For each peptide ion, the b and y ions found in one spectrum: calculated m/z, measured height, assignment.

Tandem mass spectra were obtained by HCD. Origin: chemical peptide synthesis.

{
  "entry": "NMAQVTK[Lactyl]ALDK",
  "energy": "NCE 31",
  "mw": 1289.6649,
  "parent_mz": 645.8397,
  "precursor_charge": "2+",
  "peakList": [[147.11, 26, "y1"], [246.09, 61, "b2"], [262.14, 10, "y2"], [317.13, 27, "b3"], [374.22, 4, "y6++"], [375.22, 13, "y3"], [423.75, 1, "y7++"], [445.19, 6, "b4"], [446.26, 19, "y4"], [646.38, 999, "y5"], [747.42, 35, "y6"], [846.49, 33, "y7"], [916.46, 1, "b8"], [974.55, 21, "y8"], [1029.54, 2, "b9"], [1045.59, 41, "y9"]]
}

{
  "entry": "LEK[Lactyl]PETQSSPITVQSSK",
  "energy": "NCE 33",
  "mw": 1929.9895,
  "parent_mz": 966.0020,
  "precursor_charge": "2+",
  "peakList": [[147.11, 492, "y1"], [234.14, 133, "y2"], [243.13, 178, "b2"], [321.18, 371, "y3"], [443.25, 845, "b3"], [449.24, 303, "y4"], [548.30, 238, "y5"], [649.35, 527, "y6"], [744.88, 245, "y14++"], [844.94, 458, "y15++"], [859.49, 996, "y8"], [946.52, 300, "y9"], [1033.55, 607, "y10"], [1161.61, 198, "y11"], [1262.66, 377, "y12"], [1488.75, 999, "y14"]]
}

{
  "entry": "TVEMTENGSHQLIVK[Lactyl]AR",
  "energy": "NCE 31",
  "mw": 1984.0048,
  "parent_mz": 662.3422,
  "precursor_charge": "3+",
  "peakList": [[175.12, 285, "y1"], [201.12, 999, "b2"], [246.16, 117, "y2"], [330.17, 282, "b3"], [446.27, 231, "y3"], [461.21, 25, "b4"], [518.82, 87, "y8++"], [545.34, 331, "y4"], [562.25, 3, "b5"], [562.33, 17, "y9++"], [590.84, 88, "y10++"], [647.86, 182, "y11++"], [658.42, 205, "y5"], [691.30, 1, "b6"], [712.39, 140, "y12++"], [762.91, 417, "y13++"], [770.38, 29, "b14++"], [771.51, 195, "y6"], [805.34, 1, "b7"], [828.43, 263, "y14++"], [892.95, 594, "y15++"], [899.57, 223, "y7"], [942.49, 9, "y16++"], [949.39, 8, "b9"], [1036.63, 122, "y8"], [1086.45, 8, "b10"], [1123.66, 58, "y9"], [1180.68, 112, "y10"], [1214.51, 17, "b11"], [1294.72, 80, "y11"], [1423.77, 25, "y12"], [1440.68, 1, "b13"], [1524.81, 16, "y13"], [1539.75, 10, "b14"]]
}

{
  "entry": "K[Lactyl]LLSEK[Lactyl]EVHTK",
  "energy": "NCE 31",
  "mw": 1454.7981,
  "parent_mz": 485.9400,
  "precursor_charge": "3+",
  "peakList": [[147.11, 999, "y1"], [242.65, 7, "y4++"], [248.16, 162, "y2"], [314.21, 317, "b2"], [385.22, 161, "y3"], [407.23, 73, "y6++"], [427.29, 187, "b3"], [471.75, 42, "y7++"], [484.29, 200, "y4"], [514.32, 50, "b4"], [515.26, 207, "y8++"], [571.81, 244, "y9++"], [613.33, 162, "y5"], [643.37, 39, "b5"], [813.45, 70, "y6"], [843.48, 6, "b6"], [942.49, 95, "y7"], [972.52, 44, "b7"], [1029.52, 100, "y8"], [1142.61, 10, "y9"]]
}

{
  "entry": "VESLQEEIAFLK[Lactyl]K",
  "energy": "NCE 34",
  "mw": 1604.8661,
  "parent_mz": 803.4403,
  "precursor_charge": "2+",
  "peakList": [[147.11, 320, "y1"], [229.12, 999, "b2"], [316.15, 689, "b3"], [347.23, 910, "y2"], [429.23, 112, "b4"], [460.31, 472, "y3"], [607.38, 547, "y4"], [678.42, 680, "y5"], [791.50, 349, "y6"], [920.55, 443, "y7"], [1049.59, 695, "y8"], [1177.65, 507, "y9"], [1290.73, 143, "y10"], [1377.76, 276, "y11"]]
}

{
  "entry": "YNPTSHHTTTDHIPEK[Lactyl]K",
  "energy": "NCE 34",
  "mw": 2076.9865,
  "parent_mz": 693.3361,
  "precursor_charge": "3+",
  "peakList": [[147.11, 100, "y1"], [278.11, 270, "b2"], [347.23, 430, "y2"], [573.32, 999, "y4"], [686.41, 111, "y5"], [689.85, 125, "y11++"], [801.90, 100, "y13++"], [823.47, 84, "y6"], [852.42, 99, "y14++"], [900.95, 352, "y15++"], [1378.70, 76, "y11"]]
}

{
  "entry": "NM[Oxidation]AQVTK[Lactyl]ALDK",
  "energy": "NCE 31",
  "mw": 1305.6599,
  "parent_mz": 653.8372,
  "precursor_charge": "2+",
  "peakList": [[147.11, 358, "y1"], [262.09, 999, "b2"], [262.14, 315, "y2"], [333.12, 192, "b3"], [375.22, 148, "y3"], [446.26, 351, "y4"], [461.18, 113, "b4"], [523.30, 108, "y9++"], [560.25, 30, "b5"], [646.38, 177, "y5"], [747.42, 619, "y6"], [846.49, 595, "y7"], [861.41, 20, "b7"], [974.55, 408, "y8"], [1045.59, 557, "y9"]]
}

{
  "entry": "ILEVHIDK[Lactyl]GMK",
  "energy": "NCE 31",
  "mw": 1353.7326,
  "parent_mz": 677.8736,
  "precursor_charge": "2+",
  "peakList": [[147.11, 520, "y1"], [227.18, 856, "b2"], [278.15, 112, "y2"], [335.17, 171, "y3"], [356.22, 715, "b3"], [382.20, 19, "y6++"], [450.73, 517, "y7++"], [455.29, 95, "b4"], [500.27, 364, "y8++"], [535.29, 403, "y4"], [539.30, 10, "b9++"], [564.79, 399, "y9++"], [592.35, 182, "b5"], [621.33, 445, "y10++"], [650.32, 414, "y5"], [705.43, 60, "b6"], [763.40, 602, "y6"], [820.46, 60, "b7"], [900.46, 999, "y7"], [999.53, 442, "y8"], [1020.57, 82, "b8"], [1077.59, 132, "b9"], [1128.57, 499, "y9"], [1208.63, 52, "b10"], [1241.66, 63, "y10"]]
}

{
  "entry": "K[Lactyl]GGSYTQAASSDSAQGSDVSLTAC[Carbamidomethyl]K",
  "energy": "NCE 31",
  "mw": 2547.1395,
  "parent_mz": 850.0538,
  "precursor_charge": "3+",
  "peakList": [[147.11, 303, "y1"], [258.14, 223, "b2"], [307.14, 2, "y2"], [315.17, 276, "b3"], [333.66, 156, "b6++"], [378.18, 4, "y3"], [389.71, 12, "y7++"], [397.69, 281, "b7++"], [402.20, 394, "b4"], [433.21, 999, "b8++"], [468.72, 370, "b9++"], [479.23, 6, "y4"], [512.24, 224, "b10++"], [565.26, 345, "b5"], [613.27, 106, "b12++"], [656.79, 113, "b13++"], [666.31, 255, "b6"], [692.30, 47, "b14++"], [719.83, 5, "y14++"], [756.33, 19, "b15++"], [784.84, 64, "b16++"], [794.37, 553, "b7"], [806.86, 34, "y16++"], [828.36, 34, "b17++"], [865.41, 560, "b8"], [885.87, 2, "b18++"], [936.44, 559, "b9"], [941.93, 11, "y19++"], [1023.47, 167, "b10"], [1035.47, 8, "b21++"], [1037.49, 632, "y10"], [1073.98, 4, "y21++"], [1110.51, 30, "b11"], [1121.51, 6, "b23++"], [1225.53, 115, "b12"], [1312.57, 58, "b13"], [1383.60, 61, "b14"], [1511.66, 11, "b15"], [1568.68, 10, "b16"], [1770.74, 7, "b18"]]
}

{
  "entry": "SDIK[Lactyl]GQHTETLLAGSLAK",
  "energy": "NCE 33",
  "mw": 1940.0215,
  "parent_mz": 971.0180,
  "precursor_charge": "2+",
  "peakList": [[147.11, 619, "y1"], [218.15, 939, "y2"], [331.23, 603, "y3"], [475.29, 509, "y5"], [546.32, 948, "y6"], [813.45, 700, "y15++"], [869.99, 419, "y16++"], [1103.63, 707, "y11"], [1169.54, 814, "b10"], [1240.69, 999, "y12"], [1395.71, 577, "b12"], [1425.77, 596, "y14"]]
}